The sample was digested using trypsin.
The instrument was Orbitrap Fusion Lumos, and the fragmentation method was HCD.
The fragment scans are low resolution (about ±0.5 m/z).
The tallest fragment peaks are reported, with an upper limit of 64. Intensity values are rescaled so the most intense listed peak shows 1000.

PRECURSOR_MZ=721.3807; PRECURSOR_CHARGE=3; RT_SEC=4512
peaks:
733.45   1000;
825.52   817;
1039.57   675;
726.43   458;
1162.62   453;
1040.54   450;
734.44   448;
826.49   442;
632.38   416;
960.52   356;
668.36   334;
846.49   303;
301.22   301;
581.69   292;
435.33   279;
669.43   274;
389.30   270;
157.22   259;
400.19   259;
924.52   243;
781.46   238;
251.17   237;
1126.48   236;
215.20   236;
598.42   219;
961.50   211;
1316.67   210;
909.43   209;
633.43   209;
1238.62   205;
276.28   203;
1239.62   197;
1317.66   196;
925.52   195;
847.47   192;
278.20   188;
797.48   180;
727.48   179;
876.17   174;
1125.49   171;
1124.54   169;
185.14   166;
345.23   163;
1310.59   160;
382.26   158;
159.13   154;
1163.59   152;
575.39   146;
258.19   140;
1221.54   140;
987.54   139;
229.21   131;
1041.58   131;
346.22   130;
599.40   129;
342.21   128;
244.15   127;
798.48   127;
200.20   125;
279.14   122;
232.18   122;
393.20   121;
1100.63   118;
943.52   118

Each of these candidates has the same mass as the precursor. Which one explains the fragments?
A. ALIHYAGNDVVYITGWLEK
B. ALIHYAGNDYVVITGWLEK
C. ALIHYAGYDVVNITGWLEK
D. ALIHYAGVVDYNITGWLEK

Option D.

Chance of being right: 0.99
Peak assignments: 157.22 (a2), 159.13 (imm(W)), 185.14 (b2), 258.19 (y2-H2O), 276.28 (y2), 389.30 (y3), 435.33 (b4), 575.39 (y4), 598.42 (b5), 632.38 (y5), 633.43 (y5 iso1), 726.43 (b7), 727.48 (b7 iso1), 733.45 (y6), 734.44 (y6 iso1), 797.48 (a8), 825.52 (b8), 826.49 (b8 iso1), 846.49 (y7), 847.47 (y7 iso1), 943.52 (y8-NH3), 960.52 (y8), 961.50 (y8 iso1), 1039.57 (b10), 1040.54 (b10 iso1), 1238.62 (y10), 1239.62 (y10 iso1), 1316.67 (b12), 1317.66 (b12 iso1)